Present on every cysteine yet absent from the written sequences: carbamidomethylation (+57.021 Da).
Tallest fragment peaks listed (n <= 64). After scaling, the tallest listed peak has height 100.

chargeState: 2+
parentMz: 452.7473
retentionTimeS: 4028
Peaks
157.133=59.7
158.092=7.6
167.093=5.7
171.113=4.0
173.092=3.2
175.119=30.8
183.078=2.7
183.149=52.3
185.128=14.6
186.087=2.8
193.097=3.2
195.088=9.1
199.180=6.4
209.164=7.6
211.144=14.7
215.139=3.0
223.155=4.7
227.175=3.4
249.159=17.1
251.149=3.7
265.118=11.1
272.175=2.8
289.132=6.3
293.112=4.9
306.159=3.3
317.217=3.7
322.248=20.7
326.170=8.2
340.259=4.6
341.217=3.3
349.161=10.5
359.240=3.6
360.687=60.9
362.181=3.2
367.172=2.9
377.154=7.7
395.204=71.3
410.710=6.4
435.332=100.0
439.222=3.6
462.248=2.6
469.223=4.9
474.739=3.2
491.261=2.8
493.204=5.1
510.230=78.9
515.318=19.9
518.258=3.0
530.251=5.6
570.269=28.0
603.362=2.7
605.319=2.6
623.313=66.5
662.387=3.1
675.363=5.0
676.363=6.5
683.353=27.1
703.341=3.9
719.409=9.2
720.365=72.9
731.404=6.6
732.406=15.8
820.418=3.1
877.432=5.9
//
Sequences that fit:
1. AIPLDGYR (98%)
Calculated mass: 903.4814 Da
Precursor error: -1.5 ppm
Share of listed intensity explained: 56%
Backbone bonds with an ion: 5 of 7
Species: Ruegeria pomeroyi
Precursor neutral mass: 903.480 Da
Order not fixed by the main ion series: A1-I2, G6-Y7
Explained peaks: [(510.230, "y4"), (720.365, "y6"), (395.204, "y3"), (623.313, "y5"), (360.687, "y6^2"), (157.133, "a2"), (183.149, "internal-IP-CO"), (175.119, "y1"), (211.144, "internal-IP"), (185.128, "b2"), (326.170, "internal-PLD"), (158.092, "y1-NH3"), (493.204, "y4-NH3"), (703.341, "y6-NH3")]
Apparently also in the isolation window: GGAGFPTGLK [z=2] - b3 186.087, y3 317.217, y5 515.318, y6 662.387, y7 719.409

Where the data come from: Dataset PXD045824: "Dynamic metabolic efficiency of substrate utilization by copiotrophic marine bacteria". Organisms in this study: Alteromonas macleodii and Ruegeria pomeroyi DSS-3. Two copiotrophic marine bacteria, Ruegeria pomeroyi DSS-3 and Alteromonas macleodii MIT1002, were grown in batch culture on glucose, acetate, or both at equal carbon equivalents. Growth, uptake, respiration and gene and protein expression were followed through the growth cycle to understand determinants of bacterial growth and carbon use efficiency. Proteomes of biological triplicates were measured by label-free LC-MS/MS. Sample conditions: strain: DSS-3; material: cells; medium: acetate. Protease: trypsin. Acquisition instrument: Orbitrap Fusion.